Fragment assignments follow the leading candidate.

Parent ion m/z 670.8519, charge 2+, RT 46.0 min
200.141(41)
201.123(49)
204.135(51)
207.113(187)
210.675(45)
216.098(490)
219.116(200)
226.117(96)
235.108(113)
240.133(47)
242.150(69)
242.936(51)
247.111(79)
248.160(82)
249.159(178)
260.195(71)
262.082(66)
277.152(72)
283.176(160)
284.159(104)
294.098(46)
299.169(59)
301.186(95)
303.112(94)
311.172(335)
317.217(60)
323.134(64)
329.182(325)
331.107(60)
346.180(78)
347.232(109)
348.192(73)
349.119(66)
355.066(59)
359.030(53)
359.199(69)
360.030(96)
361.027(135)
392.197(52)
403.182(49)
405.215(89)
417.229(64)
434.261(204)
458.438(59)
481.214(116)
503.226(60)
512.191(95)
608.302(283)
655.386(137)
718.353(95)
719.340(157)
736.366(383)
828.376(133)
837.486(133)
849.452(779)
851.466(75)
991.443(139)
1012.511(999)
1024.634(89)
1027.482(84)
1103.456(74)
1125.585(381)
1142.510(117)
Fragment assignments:
* 201.123 = int. SL
* 216.098 = b2
* 242.150 = int. LQ
* 249.159 = int. LY-CO
* 260.195 = y2
* 277.152 = int. LY
* 301.186 = a3
* 311.172 = b3-H2O
* 329.182 = b3
* 331.107 = int. M(+15.99)NS-H2O
* 347.232 = y3
* 349.119 = int. M(+15.99)NS
* 405.215 = int. YLQ
* 503.226 = int. LQM(+15.99)N
* 608.302 = y5
* 718.353 = y6-H2O
* 719.340 = y6-NH3
* 736.366 = y6
* 849.452 = y7
* 1012.511 = y8
* 1125.585 = y9
Candidate peptides:
  NTLYLQM(+15.99)NSLK - confident
Mods: oxidation on M7 | Precursor mass error: +6.5 ppm | Bonds covered: 7 of 10 | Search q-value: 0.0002 | Protein's organism: Homo sapiens | Order not fixed by the main ion series: N1-T2, M7-N8, L10-K11

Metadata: The sample under study is from Homo sapiens. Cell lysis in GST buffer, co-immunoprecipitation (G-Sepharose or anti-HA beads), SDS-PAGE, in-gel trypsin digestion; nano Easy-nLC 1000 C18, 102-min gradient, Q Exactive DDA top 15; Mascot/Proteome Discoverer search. Sample details: strain: HEK293T; material: cells; genotype: HER2 overexpression. The peptides result from digestion with trypsin. MS/MS on Q Exactive, fragmentation by HCD.